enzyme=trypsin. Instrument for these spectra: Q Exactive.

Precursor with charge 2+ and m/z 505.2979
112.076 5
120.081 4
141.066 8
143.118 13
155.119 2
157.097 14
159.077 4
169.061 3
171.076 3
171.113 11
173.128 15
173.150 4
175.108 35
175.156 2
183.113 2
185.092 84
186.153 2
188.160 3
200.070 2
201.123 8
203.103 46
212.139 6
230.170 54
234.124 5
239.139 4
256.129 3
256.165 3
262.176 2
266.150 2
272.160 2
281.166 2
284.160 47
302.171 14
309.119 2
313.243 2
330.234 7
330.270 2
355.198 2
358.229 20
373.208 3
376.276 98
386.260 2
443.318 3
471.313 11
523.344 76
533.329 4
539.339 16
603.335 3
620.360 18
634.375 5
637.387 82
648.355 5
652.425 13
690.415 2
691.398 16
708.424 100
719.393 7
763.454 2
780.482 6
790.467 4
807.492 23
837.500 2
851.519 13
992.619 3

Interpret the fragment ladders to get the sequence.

The neutral mass calculated from the precursor m/z 505.2979 and charge 2+ is 1008.581 Da.

y ladder, read from the C-terminal end, beginning with water plus a proton (19.018):
y1 376.276: +357.258 = K(+229.16)
y2 523.344: +147.068 = F
y3 637.387: +114.043 = N
y4 708.424: +71.037 = A
y5 807.492: +99.068 = V
Subtract the last y ion from the whole peptide (MH+): 202.10 = a gap that could be A + M, or T + T

b ions, from the N-terminus, starting at a proton (1.007):
b2 203.103: +202.096 = a gap that could be A + M, or T + T
b3 302.171: +99.068 = V
b4 373.208: +71.037 = A
From the final b ion to the whole peptide (MH+ minus water): 618.37 = unidentified residues

Partial sequence: (202.096 Da)VANFK(tmt).

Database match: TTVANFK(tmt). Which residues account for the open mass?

202.096 Da is TT, whose residues add up to 202.095.
Total: 1008.581 Da calculated, 1008.581 Da from the precursor.

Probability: 98%
Peak labels:
- y1, 376.276
- y2, 523.344
- y3, 637.387
- y4, 708.424
- y5, 807.492
- b2, 203.103
- b3, 302.171
- b4, 373.208
- y3-NH3, 620.360
- y4-H2O, 690.415
- y4-NH3, 691.398
- y5-NH3, 790.467
- b2-H2O, 185.092
- b3-H2O, 284.160
- b4-H2O, 355.198
- a2, 175.108
- int. VA-CO, 143.118
- int. VA, 171.113
- int. TV-CO, 173.128
- int. TV-H2O, 183.113
- int. TV, 201.123
- int. TVA, 272.160
- imm(F), 120.081
- whole tag, 230.170